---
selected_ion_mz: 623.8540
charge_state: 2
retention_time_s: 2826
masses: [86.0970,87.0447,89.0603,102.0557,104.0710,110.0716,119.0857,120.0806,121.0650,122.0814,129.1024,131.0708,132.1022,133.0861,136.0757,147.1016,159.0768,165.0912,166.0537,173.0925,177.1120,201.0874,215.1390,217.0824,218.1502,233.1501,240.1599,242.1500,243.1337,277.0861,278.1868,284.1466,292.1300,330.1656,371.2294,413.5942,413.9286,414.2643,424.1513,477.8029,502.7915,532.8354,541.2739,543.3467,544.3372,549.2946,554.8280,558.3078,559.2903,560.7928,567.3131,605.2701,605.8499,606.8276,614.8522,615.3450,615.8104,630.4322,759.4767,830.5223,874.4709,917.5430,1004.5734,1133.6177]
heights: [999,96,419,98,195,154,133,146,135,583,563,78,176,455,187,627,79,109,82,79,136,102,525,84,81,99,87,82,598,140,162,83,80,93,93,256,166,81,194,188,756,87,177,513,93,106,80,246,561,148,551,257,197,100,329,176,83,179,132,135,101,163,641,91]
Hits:
1. IESSAEKRLTL	99%
Formula: C53H95N15O19; Theoretical neutral mass: 1245.6929 Da; Mass error: +0.5 ppm; Bonds covered: 7 of 10; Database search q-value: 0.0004; Source protein: Forkhead box protein O1 (FOXO1, Q12778); Residues: 173-183
Fragment ions: 86.0970: immonium L/I | 102.0557: immonium E | 132.1022: y1 | 159.0768: int(SA) | 173.0925: int(AE-CO) | 201.0874: int(AE) | 215.1390: a2 | 217.0824: int(ES) | 233.1501: y2 | 243.1337: b2 | 330.1656: b3 | 502.7915: y9²⁺ | 558.3078: b10²⁺ | 567.3131: y10²⁺ | 614.8522: parent-H2O²⁺ | 615.3450: parent-NH3²⁺ | 630.4322: y5 | 759.4767: y6 | 917.5430: y8 | 1004.5734: y9 | 1133.6177: y10

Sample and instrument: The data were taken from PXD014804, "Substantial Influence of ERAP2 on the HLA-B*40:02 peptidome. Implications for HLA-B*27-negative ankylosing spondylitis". The sample was prepared from Homo sapiens. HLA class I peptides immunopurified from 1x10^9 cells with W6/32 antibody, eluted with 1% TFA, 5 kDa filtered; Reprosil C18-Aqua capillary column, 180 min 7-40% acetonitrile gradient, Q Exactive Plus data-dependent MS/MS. The sample: strain: HMy2.C1R transfected with HLA-B*40:02; material: B lymphoblastoid cells; extract: HLA class I-bound peptides (W6/32 immunoaffinity, acid elution). The peptides were measured without protease digestion. Fragmentation method: HCD.